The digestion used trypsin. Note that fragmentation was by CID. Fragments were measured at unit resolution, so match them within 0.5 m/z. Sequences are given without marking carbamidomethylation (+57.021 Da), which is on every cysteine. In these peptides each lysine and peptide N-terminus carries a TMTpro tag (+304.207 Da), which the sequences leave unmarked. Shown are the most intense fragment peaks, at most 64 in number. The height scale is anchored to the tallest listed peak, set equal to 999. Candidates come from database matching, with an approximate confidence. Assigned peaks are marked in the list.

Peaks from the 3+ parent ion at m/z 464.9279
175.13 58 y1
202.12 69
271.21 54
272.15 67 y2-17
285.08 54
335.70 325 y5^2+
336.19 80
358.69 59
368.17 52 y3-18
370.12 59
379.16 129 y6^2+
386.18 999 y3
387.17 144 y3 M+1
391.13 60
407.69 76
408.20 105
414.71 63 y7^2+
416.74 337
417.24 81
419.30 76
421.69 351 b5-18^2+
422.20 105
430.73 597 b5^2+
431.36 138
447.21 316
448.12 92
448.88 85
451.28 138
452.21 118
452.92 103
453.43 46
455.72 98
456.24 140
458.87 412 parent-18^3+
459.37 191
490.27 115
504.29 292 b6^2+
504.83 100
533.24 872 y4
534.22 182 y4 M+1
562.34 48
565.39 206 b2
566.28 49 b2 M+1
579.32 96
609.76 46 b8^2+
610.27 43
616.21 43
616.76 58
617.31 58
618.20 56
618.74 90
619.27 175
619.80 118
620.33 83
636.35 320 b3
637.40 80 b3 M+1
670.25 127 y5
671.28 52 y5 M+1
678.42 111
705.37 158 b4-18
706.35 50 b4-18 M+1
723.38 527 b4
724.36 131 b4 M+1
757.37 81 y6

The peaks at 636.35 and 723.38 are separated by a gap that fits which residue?
The match is serine (S): gap 87.03, residue mass 87.03.

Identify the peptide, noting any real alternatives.
FLASHFPNR
Conf.: 0.99
Other contenders: none

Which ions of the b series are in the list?
b2, b3, b4, b5, b6 and b8.